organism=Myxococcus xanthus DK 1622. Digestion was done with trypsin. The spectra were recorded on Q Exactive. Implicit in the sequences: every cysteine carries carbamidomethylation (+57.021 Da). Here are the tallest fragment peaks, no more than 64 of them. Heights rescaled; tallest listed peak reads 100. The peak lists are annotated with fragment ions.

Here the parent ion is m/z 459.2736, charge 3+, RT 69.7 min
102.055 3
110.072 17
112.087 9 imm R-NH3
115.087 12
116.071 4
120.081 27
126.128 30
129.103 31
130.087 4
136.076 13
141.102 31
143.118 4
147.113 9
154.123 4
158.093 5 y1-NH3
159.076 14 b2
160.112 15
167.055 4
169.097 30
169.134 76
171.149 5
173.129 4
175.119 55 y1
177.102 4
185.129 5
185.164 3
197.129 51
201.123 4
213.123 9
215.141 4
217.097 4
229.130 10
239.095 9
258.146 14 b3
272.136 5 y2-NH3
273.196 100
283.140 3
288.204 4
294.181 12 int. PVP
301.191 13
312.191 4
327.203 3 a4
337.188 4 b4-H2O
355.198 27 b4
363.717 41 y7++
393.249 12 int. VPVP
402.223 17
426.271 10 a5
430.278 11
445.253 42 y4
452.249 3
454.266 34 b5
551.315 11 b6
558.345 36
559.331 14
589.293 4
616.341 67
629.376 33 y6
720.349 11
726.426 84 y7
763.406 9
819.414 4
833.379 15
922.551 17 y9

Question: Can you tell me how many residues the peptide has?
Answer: Residue count: 14.

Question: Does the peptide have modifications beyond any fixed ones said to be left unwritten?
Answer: No, there is none to report.

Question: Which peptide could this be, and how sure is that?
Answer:
1. TGVPVPVPALGVNR	99%

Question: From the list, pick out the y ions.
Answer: y1, y4, y6, y7 and y9.

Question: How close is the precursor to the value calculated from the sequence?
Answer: We calculate m/z 459.2734, so the error is +0.5 ppm.

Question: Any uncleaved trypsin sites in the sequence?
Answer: Zero missed sites.